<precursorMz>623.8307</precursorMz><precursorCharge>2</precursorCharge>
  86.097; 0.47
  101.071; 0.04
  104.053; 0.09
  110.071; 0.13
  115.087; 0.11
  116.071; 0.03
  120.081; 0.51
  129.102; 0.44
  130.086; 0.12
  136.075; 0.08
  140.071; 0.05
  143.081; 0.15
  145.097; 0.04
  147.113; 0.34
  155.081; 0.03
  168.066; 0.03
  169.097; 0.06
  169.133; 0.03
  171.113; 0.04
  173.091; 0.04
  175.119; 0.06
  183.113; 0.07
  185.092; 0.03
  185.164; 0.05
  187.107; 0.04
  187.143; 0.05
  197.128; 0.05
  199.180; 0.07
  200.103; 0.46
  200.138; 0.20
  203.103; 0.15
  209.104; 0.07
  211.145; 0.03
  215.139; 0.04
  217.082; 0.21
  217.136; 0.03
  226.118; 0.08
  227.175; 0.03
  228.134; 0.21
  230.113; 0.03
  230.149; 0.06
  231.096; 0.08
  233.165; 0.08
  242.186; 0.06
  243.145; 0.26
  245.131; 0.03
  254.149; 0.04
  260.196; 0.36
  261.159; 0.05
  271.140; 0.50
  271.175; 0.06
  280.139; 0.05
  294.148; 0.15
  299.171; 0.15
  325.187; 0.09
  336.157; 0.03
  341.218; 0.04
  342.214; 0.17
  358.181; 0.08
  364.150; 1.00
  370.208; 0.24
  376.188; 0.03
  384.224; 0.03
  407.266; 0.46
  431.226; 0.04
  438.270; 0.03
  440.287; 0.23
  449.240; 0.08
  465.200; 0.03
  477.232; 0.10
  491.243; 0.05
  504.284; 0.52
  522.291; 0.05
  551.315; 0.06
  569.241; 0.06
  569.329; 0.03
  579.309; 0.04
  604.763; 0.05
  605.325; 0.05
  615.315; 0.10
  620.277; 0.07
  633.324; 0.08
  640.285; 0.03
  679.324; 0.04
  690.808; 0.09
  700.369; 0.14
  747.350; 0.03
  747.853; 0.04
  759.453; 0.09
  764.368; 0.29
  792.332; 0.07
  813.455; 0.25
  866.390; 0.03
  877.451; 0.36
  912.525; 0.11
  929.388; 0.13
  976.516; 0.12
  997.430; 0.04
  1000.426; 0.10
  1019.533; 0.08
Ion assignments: 147.113 (y1), 294.148 (y2), 504.284 (y4), 633.324 (y5), 764.368 (y6), 877.451 (y7), 976.516 (y8), 143.081 (b2), 200.103 (b3), 271.140 (b4), 370.208 (b5), 129.102 (y1-18), 130.086 (y1-17), 230.149 (y2-64), 440.287 (y4-64), 569.329 (y5-64), 700.369 (y6-64), 813.455 (y7-64), 912.525 (y8-64), 579.309 (y11-18^2), 115.087 (a2), 243.145 (a4), 342.214 (a5), 615.315 (p-17^2), 228.134 (int. GAV), 299.171 (int. AGAV), 341.218 (int. GAVI), 358.181 (int. PIM[+15.9949]), 86.097 (immonium L/I), 104.053 (immonium M)
Candidates:
1. AAGAVIMEPIM[+15.9949]K	0.99
PTMs: oxidation on M11 | Elemental formula: C54H95N13O16S2 | Error: +0.6 ppm | Backbone bonds with an ion: 9 of 11

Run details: The sample originates from Maribacter sp. MAR_2009_72. Experimental condition: strain: MAR_2009_72 (DSM 29384); material: cells; medium: HaHa_100V with 0.3 g/L casamino acids; treatment: galactose; dose: 2 g/L; time: harvest at OD600 0.25. Digestion of the proteins employed trypsin. Run on Q Exactive HF, fragmented with HCD.